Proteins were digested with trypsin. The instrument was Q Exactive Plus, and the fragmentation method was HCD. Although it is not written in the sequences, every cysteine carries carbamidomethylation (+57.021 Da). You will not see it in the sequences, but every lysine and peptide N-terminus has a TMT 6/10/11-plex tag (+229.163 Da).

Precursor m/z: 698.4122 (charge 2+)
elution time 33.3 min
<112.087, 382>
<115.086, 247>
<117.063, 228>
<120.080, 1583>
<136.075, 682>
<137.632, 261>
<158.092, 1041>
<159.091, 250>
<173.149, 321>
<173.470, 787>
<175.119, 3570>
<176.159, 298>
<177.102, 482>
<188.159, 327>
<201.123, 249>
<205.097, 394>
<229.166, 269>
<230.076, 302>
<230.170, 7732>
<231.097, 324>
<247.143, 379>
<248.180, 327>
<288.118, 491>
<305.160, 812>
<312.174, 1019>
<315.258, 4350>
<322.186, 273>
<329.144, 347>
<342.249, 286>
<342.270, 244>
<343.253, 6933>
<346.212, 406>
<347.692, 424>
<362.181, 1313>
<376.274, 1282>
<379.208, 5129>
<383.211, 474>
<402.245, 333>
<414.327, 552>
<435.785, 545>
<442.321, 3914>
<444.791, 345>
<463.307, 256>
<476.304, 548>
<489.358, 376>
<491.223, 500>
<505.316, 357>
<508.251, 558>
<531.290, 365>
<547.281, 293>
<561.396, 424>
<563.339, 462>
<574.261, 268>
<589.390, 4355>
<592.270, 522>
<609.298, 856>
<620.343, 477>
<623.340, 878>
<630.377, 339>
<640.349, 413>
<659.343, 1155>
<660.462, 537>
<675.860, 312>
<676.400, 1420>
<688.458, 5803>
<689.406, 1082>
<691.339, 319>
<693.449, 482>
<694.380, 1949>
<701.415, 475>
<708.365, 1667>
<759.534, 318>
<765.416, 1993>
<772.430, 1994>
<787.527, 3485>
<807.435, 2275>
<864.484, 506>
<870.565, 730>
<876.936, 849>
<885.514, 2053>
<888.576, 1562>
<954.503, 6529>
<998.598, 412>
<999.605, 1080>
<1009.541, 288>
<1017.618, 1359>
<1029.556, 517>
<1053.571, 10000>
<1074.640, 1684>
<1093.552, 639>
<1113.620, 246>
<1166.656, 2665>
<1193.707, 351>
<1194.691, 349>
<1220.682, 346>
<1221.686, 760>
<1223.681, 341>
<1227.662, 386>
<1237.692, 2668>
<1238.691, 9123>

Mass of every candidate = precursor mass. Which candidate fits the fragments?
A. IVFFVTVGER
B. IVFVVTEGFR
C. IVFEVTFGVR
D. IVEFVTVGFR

Candidate B. Count the b and y ions that match: 8 for A, 17 for B, 8 for C and 10 for D.

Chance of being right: 0.99
Interpreted peaks:
y1: 175.119
y2: 322.186
y3: 379.208
y4: 508.251
y5: 609.298
y6: 708.365
y7: 807.435
y8: 954.503
y9: 1053.571
b1: 343.253
b2: 442.321
b3: 589.390
b4: 688.458
b5: 787.527
b6: 888.576
b7: 1017.618
b8: 1074.640
y1-NH3: 158.092
y2-NH3: 305.160
y3-NH3: 362.181
y4-NH3: 491.223
y5-NH3: 592.270
y6-NH3: 691.339
b6-H2O: 870.565
b7-H2O: 999.605
a1: 315.258
a2: 414.327
a3: 561.396
a4: 660.462
a5: 759.534
prec-H2O^2: 689.406
int GF-CO: 177.102
int VT: 201.123
int GF: 205.097
int TE: 231.097
int VF: 247.143
int TEG: 288.118
int VFV: 346.212
immonium R-NH3: 112.087
immonium F: 120.080
cleaved tag: 230.170
Probable second peptide in the scan: FVM[Oxidation]AAVNDIIIQENLR, charge 3, m/z 697.72; its peaks: y3 402.245, b2 476.304, y4 531.290, b3 623.340, y5 659.343, b4 694.380, b5 765.416, y6 772.430, b6 864.484, y7 885.514, y8 998.598, b8 1093.552, y9 1113.620, y10 1227.662